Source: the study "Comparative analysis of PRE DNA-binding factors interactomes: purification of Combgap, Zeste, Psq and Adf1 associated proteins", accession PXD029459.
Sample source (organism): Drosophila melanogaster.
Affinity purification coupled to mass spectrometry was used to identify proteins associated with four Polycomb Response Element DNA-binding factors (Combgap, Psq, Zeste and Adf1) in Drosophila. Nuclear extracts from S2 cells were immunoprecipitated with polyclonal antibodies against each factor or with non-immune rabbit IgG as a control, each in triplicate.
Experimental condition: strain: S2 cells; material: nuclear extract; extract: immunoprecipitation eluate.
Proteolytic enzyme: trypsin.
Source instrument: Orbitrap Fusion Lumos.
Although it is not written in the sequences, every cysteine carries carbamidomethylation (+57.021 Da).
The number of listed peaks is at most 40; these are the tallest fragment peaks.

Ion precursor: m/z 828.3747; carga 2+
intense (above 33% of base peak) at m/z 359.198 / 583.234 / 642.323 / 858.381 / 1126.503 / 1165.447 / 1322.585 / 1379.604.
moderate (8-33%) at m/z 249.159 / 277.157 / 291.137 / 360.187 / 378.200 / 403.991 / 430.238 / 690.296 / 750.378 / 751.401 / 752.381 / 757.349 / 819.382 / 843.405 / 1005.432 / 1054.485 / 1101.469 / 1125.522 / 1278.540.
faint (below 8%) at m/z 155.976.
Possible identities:
* LYTLCM(ox)TDPDAPSR (prob. 99%)
Modified residues: oxidation on M6; Calculated monoisotopic mass: 1654.7331 Da; Error: +1.1 ppm; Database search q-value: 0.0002; Protein: GH25425p (Dmel\CG6180, Q9VK60); Organism: Drosophila melanogaster; Precursor neutral mass: 1654.735 Da; Residues the ladder does not order: L1-Y2, P9-D10, P12-R14
Annotated peaks: a(2) 249.159, b(2) 277.157, y(3) 359.198, b(3)-H2O 360.187, b(3) 378.200, y(4) 430.238, y(10)++ 583.234, y(6) 642.323, y(12)++ 690.296, y(7) 757.349, prec-H2O++ 819.382, y(8) 858.381, y(9) 1005.432, y(10) 1165.447, y(11) 1278.540, y(12) 1379.604